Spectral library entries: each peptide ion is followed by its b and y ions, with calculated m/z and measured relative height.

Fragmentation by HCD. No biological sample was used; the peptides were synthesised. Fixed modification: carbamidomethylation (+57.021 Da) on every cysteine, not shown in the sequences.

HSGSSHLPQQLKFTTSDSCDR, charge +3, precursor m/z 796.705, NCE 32
175.119 244 y1
225.098 333 b2
297.125 89 b6^2+
353.667 89 b7^2+
369.152 89 b4
402.193 67 b8^2+
456.184 89 b5
466.223 155 b9^2+
530.252 377 b10^2+
537.209 289 y4
586.794 200 b11^2+
593.243 178 b6
608.767 155 y10^2+
650.841 178 b12^2+
706.327 488 b7
724.376 155 b13^2+
739.268 111 y6
840.315 244 y7
841.894 599 y14^2+
898.436 67 y15^2+
931.438 89 b9
941.363 555 y8
1059.497 89 b10
1082.508 200 y19^2+
1088.431 999 y9
1126.024 222 y20^2+
1216.526 311 y10
1329.610 133 y11
1457.669 67 y12
1682.780 155 y14

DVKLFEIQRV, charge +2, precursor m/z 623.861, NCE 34
215.103 70 b2
274.187 70 y2
343.198 100 b3
402.246 110 y3
456.282 340 b4
515.330 220 y4
516.814 639 y8^2+
565.322 30 b9^2+
566.348 130 y9^2+
603.350 30 b5
644.373 320 y5
732.393 10 b6
791.441 999 y6
904.525 759 y7
1032.620 120 y8

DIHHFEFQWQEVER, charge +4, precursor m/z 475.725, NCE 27
175.119 150 y1
202.119 30 y3^2+
229.118 50 b2
304.162 210 y2
330.669 10 y5^2+
366.177 60 b3
390.177 80 b6^2+
403.230 450 y3
414.189 100 b9^3+
463.711 180 b7^2+
503.236 80 b4
527.741 569 b8^2+
532.273 999 y4
620.780 130 b9^2+
650.305 50 b5
660.331 180 y5
749.331 30 b11^2+
779.347 200 b6
926.416 200 b7
1054.474 270 b8

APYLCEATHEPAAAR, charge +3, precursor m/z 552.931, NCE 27
169.097 188 b2
175.119 29 y1
243.145 58 y5^2+
332.160 101 b3
376.196 58 y7^2+
426.720 29 y8^2+
445.245 43 b4
462.238 58 y9^2+
485.283 507 y5
522.234 72 b9^2+
526.760 58 y10^2+
586.756 188 b10^2+
606.775 579 y11^2+
614.326 145 y6
663.317 637 y12^2+
744.849 999 y13^2+
751.385 72 y7
793.375 159 y14^2+
852.432 43 y8
923.469 29 y9
1212.543 14 y11

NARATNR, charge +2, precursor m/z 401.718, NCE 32
175.119 999 y1
186.087 244 b2
257.640 351 b5^2+
289.162 128 y2
309.178 106 y5^2+
342.188 170 b3
344.696 138 y6^2+
390.210 255 y3
413.226 74 b4
461.247 819 y4
514.273 733 b5
628.316 510 b6

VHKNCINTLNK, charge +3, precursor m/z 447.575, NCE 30
147.113 430 y1
237.135 619 b2
240.140 40 b4^2+
261.156 719 y2
320.155 170 b5^2+
365.230 30 b3
374.240 310 y3
376.697 120 b6^2+
433.719 30 b7^2+
479.272 70 b4
484.243 120 b8^2+
540.785 30 b9^2+
552.795 539 y9^2+
589.330 999 y5
597.806 40 b10^2+
621.325 689 y10^2+
639.303 150 b5
702.414 130 y6
752.387 80 b6
862.445 90 y7
866.430 20 b7
976.488 190 y8

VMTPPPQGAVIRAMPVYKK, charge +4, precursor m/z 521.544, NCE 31
147.113 305 y1
212.136 32 y5^3+
231.116 473 b2
275.208 147 y2
317.700 42 y5^2+
332.164 210 b3
402.246 21 y10^3+
429.217 95 b4
438.271 137 y3
519.969 221 y14^3+
526.269 221 b5
537.340 42 y4
552.320 883 y15^3+
553.331 263 y9^2+
584.671 904 y16^3+
602.865 242 y10^2+
618.354 315 y17^3+
623.322 53 b6
634.392 126 y5
638.384 137 y11^2+
666.895 999 y12^2+
730.924 242 y13^2+
779.450 599 y14^2+
827.977 757 y15^2+
836.470 21 y7
876.503 53 y16^2+

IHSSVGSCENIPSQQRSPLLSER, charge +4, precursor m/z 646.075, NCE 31
175.119 30 y1
251.150 50 b2
466.588 90 y12^3+
479.208 20 b9^2+
504.278 10 y4
524.283 30 b5
536.230 30 b10^2+
581.304 30 b6
592.772 30 b11^2+
607.336 20 y10^2+
650.852 70 y11^2+
668.336 30 b7
699.378 999 y12^2+
714.414 10 y6
755.920 50 y13^2+
812.942 110 y14^2+
828.367 30 b8
877.463 40 y15^2+
957.409 30 b9
1071.452 90 b10
1184.536 10 b11

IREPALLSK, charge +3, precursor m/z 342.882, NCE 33
147.113 450 y1
174.118 10 y3^2+
200.121 90 b3^2+
230.660 10 y4^2+
234.145 999 y2
248.648 130 b4^2+
270.192 170 b2
347.229 400 y3
399.235 729 b3
460.313 180 y4
496.288 260 b4
531.350 40 y5
567.325 649 b5
680.409 90 b6

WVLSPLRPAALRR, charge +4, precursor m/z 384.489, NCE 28
175.119 180 y1
286.155 40 b2
342.219 40 y6^2+
350.561 500 y9^3+
379.572 460 y10^3+
417.267 619 y11^3+
420.270 10 y7^2+
450.289 410 y12^3+
454.279 30 b12^3+
476.812 30 y8^2+
525.338 669 y9^2+
568.854 999 y10^2+
625.396 290 y11^2+
683.431 20 y6